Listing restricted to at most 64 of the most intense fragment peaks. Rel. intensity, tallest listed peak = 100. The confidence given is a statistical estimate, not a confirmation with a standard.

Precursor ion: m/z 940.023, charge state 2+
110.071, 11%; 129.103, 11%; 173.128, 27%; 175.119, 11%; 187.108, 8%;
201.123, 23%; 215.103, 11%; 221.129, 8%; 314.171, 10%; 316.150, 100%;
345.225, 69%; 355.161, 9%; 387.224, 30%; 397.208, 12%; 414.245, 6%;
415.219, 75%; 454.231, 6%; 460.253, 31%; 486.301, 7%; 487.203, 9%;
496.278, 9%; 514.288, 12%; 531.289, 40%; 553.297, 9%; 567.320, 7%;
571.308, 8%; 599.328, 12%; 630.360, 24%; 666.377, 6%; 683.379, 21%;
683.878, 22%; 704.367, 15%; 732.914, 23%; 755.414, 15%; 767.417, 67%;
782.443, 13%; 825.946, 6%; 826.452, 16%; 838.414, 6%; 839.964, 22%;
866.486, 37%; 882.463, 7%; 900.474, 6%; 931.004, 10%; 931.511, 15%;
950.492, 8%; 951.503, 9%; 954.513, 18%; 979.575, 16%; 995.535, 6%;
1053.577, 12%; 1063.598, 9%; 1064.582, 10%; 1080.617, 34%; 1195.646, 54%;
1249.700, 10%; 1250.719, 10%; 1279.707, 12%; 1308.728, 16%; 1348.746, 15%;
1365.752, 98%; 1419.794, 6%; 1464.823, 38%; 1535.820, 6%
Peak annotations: 175.119 (y1+ +R), 345.225 (y3+ +GI), 460.253 (y4+ +N(deam)), 531.289 (y5+ +A), 630.360 (y6+ +V), 767.417 (y7+ +H), 866.486 (y8+ +V), 979.575 (y9+ +L), 1080.617 (y10+ +T), 1195.646 (y11+ +D), 1308.728 (y12+ +L), 1365.752 (y13+ +G), 683.379 (y13++), 1464.823 (y14+ +V), 732.914 (y14++), 782.443 (y15++ +V), 839.964 (y16++ +D), 201.123 (b2+ +TV), 316.150 (b3+ +D), 415.219 (b4+ +V), 514.288 (b5+ +V), 571.308 (b6+ +G), 900.474 (b9+ +LDT), 1348.746 (b13+), 1419.794 (b14+ +A), 1063.598 (y10-NH3+), 397.208 (b4-H2O+), 496.278 (b5-H2O+), 553.297 (b6-H2O+), 666.377 (b7-H2O+), 882.463 (b9-H2O+), 995.535 (b10-H2O+), 173.128 (a2+), 387.224 (a4+), 931.004 (precursor-H2O++), 931.511 (precursor-NH3++), 187.108 (internal VD-CO), 215.103 (internal VD), 314.171 (internal VDV), 110.071 (immonium H), 683.878 (y13++ iso1)
Leading candidate: TVDVVGLDTLVHVAN(deam)GIR
Reliability: 99%
PTMs: deamidation on N15
Molecular formula: C82H139N23O27
Calculated monoisotopic mass: 1878.0211 Da
Explained intensity: 82%
Protein match: 3-hydroxyacyl-CoA dehydrogenase NAD-binding protein (Celly_2545, F0RIL8)
Residues: 253-270

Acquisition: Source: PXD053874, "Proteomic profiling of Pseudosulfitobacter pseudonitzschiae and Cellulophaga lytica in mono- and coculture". The study covers Cellulophaga lytica and Pseudosulfitobacter pseudonitzschiae. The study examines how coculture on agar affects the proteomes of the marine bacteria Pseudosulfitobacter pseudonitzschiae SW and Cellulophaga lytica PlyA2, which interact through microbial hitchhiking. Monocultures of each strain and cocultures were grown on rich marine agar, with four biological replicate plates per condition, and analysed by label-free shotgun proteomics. Sample details: material: cells from agar colonies; medium: RMAR agar (1.2% agar). The digestion used trypsin. MS instrument: Orbitrap Exploris 480 | fragmentation: HCD.